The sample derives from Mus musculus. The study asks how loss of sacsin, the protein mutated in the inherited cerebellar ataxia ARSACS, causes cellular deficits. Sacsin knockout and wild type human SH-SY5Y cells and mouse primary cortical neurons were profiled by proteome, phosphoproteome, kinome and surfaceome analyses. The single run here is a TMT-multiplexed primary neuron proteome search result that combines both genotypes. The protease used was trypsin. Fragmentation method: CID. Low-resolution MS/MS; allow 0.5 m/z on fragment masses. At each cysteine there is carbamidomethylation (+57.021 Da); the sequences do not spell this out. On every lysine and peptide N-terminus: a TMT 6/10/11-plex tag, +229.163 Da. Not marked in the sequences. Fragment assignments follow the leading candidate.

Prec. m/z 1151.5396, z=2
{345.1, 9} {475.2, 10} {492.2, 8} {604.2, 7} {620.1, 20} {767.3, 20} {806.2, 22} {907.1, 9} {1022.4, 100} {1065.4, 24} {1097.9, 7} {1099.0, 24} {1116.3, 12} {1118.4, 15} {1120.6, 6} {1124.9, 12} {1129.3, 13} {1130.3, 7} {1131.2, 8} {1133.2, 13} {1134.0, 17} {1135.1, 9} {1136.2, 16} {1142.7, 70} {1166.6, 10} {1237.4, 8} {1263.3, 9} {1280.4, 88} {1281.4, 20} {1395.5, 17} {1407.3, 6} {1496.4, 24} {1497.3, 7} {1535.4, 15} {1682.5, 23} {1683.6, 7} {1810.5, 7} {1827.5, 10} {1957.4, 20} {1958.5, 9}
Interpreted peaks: 1022.4 = b6, 1280.4 = y10, 1142.7 = precursor-H2O^2, 1065.4 = y8, 1496.4 = y12, 1682.5 = y13, 806.2 = b4, 767.3 = y5, 1957.4 = y15, 1281.4 = y10 isotope, 620.1 = b3, 1395.5 = y11, 1136.2 = b7, 1118.4 = b7-H2O, 1535.4 = b11, 1827.5 = b13, 1166.6 = y9, 475.2 = y3, 1263.3 = y10-NH3, 1958.5 = y15 isotope, 907.1 = b5, 345.1 = b1, 1237.4 = b8, 492.2 = b2, 604.2 = y4, 1683.6 = y13 isotope, 1497.3 = y12 isotope, 1407.3 = b10
Ranking:
1) DFQWTDNTGLQYENWR [near certain]
Modified residues: only the fixed ones
Chemical formula: C101[13C]4H145N26[15N]O32
Precursor error: -0.3 ppm
Matched intensity: 82%
Bonds covered: 12 of 15
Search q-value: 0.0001
Taxon: Mus musculus
Observed mass: 2301.065 Da
Residues the ladder does not order: G9-L10, N14-R16